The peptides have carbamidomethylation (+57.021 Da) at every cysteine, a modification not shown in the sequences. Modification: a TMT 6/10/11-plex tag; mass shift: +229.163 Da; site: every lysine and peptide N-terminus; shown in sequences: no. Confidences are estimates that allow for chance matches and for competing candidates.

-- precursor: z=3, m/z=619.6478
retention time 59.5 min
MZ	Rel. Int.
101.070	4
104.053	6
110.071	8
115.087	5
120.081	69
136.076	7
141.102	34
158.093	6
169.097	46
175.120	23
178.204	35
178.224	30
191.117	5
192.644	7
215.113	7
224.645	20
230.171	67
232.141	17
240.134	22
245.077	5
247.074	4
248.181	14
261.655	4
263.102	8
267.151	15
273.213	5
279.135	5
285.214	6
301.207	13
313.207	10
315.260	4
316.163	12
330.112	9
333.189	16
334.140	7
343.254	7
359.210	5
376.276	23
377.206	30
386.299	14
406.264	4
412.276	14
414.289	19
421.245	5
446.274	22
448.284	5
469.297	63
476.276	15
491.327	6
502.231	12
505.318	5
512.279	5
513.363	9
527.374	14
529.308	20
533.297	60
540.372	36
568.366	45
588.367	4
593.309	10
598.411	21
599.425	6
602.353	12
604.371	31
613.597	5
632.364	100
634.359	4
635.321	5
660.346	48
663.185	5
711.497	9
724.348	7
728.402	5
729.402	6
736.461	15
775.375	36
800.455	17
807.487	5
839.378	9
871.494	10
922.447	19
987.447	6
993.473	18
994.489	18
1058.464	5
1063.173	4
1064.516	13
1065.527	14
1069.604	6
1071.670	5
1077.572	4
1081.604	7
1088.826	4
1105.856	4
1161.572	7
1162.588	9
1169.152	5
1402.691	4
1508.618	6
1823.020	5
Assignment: M[Oxidation]VGVPAAFDMM[Oxidation]LTGR
How sure: good, 90%
Competing matches: M[Oxidation]VGVPAAFDM[Oxidation]MLTGR (speculative, 10%)
The doubt is over which residue is modified.
Mods: oxidation on M1 and oxidation on M11
Calculated mass: 1855.9197 Da
Precursor mass error: +1.0 ppm
Matched intensity: 54%
Bonds covered: 13 of 14
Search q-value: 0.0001
Observed mass: 1855.922 Da
Annotated peaks, assuming the first:
104.053  M immonium
120.081  F immonium
158.093  y1-NH3
175.120  y1
215.113  y2-NH3
230.171  tag ion
232.141  y2
240.134  int(PAA)
316.163  y3-NH3
333.189  y3
334.140  int(AFD)
377.206  b1
412.276  b2-CH4SO
446.274  y4
448.284  a2
469.297  b3-CH4SO
476.276  b2
502.231  int(PAAFD)
529.308  y5-CH4SO
533.297  b3
568.366  b4-CH4SO
593.309  y5
604.371  a4
632.364  b4
724.348  y6
736.461  b6-CH4SO
775.375  y7-CH4SO
800.455  b6
839.378  y7
871.494  b7
922.447  y8-CH4SO
1064.516  y10-CH4SO
1065.527  y10-CH4SO M+1
1161.572  y11-CH4SO

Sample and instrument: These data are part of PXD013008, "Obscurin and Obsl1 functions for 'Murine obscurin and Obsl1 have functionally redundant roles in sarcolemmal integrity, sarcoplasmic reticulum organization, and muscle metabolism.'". This sample is of Mus musculus origin. Experimental condition: run type: fraction series; material: soleus muscle. For digestion, trypsin was used. Data were collected with HCD fragmentation on LTQ Orbitrap Elite.